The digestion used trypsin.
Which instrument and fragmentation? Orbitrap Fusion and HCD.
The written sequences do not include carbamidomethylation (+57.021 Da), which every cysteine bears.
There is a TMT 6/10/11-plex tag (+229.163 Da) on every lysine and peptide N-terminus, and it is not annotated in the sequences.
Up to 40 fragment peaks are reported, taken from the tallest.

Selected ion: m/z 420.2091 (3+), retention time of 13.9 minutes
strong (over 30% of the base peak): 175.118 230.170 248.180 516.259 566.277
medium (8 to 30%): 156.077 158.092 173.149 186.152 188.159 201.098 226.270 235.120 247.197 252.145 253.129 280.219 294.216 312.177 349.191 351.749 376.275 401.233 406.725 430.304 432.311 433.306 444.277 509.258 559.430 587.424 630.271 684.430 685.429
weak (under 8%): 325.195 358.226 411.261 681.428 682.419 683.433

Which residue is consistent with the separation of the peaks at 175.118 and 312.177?
Subtraction gives 137.059, which matches the residue mass of histidine (H) (137.059).

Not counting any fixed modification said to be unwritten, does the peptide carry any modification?
Yes. Modification(s): oxidation on M7.

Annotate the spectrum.
* 158.09 = y1-NH3
* 175.12 = y1
* 230.17 = cleaved tag
* 312.18 = y2
* 401.23 = b2
* 509.26 = y4-CH4SO
* 516.26 = b3
* 566.28 = y5-CH4SO
* 630.27 = y5

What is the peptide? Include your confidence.
* GNDLGNM(ox)HR	98%

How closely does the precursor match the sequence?
Calculation gives m/z 420.2102, hence an error of -2.6 ppm.